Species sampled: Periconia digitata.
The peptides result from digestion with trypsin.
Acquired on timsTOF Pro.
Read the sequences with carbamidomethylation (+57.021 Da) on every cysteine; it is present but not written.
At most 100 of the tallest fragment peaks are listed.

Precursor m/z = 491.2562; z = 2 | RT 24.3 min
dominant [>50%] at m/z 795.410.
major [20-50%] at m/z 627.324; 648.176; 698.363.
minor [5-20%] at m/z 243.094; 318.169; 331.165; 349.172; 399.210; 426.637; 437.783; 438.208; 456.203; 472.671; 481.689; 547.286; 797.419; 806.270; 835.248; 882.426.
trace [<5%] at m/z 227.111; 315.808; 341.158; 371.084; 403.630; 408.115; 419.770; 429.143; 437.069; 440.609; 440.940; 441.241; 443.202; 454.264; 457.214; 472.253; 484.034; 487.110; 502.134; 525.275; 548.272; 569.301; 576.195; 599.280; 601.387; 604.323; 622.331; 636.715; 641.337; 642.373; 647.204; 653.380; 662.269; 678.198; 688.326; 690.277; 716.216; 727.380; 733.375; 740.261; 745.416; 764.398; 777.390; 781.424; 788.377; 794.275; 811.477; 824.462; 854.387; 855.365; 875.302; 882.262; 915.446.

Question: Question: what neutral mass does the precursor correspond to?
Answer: With 1.00728 as the proton mass, (m/z − 1.00728) × 2 = 980.498 Da.

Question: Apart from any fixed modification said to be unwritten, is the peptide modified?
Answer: No reportable modification.

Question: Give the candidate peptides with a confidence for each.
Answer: VSPAWTLAH
Estimated confidence: near certain

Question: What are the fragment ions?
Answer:
227.111: y2+
441.241: y4+
627.324: y5+
698.363: y6+
795.410: y7+
882.426: y8+
777.390: y7-H2O+
472.253: internal AWTL
569.301: internal PAWTL